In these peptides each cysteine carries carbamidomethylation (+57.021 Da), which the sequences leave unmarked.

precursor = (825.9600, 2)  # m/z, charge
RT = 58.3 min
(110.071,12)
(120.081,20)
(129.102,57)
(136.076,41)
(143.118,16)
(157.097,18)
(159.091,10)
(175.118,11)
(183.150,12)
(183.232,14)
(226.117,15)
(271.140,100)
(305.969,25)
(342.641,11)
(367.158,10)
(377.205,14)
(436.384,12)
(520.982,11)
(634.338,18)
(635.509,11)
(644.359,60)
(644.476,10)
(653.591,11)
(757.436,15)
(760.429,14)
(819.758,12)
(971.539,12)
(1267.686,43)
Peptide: GVNLPGAAVDLPAVSE(me)K
Chance of being right: 0.35
Competing matches: none in contention
Peaks accounted for:
129.102	a2+
157.097	b2+
226.117	internal-PGA
271.140	b3+
377.205	y3+
644.359	y6+
757.436	y7+
971.539	y9+
1267.686	y13+

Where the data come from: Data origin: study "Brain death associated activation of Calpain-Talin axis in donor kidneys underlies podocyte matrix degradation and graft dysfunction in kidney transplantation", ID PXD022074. The sample was sourced from Homo sapiens. The sample: run type: fraction series; material: kidney cortex biopsy, pooled; fraction: gel slice 12. Digested with trypsin. Acquisition instrument: Q Exactive HF.